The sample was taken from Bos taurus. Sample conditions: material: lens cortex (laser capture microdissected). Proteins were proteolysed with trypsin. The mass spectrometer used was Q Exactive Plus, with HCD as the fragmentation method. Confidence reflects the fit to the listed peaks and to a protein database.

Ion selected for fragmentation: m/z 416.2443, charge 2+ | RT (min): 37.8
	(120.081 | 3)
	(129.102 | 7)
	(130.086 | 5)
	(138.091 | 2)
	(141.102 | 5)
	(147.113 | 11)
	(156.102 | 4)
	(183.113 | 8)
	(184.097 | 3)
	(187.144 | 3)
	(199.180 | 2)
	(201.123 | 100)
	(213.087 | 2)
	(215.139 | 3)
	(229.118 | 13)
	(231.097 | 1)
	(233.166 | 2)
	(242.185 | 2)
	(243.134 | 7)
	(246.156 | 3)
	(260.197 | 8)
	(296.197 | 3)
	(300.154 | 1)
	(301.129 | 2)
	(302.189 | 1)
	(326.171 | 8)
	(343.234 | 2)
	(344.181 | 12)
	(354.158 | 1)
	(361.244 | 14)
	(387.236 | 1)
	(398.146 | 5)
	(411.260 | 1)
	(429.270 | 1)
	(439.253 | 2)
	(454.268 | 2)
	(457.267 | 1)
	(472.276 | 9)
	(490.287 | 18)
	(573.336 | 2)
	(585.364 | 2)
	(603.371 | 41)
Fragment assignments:
mz,ion
147.11,y1+
260.20,y2+
361.24,y3+
490.29,y4+
603.37,y5+
302.19,y5++
229.12,b2+
129.10,y1-H2O+
130.09,y1-NH3+
242.19,y2-H2O+
343.23,y3-H2O+
472.28,y4-H2O+
585.36,y5-H2O+
201.12,a2+
187.14,int. TL-CO
213.09,int. ET-H2O
215.14,int. TL
231.10,int. ET
243.13,int. IE
326.17,int. IET-H2O
344.18,int. IET
457.27,int. LIET
Matches:
* DLIETLK | 0.99
Monoisotopic mass: 830.4749 Da
Precursor mass error: -1.1 ppm
Backbone bonds with an ion: 5 of 6
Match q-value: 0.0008
Measured neutral mass: 830.474 Da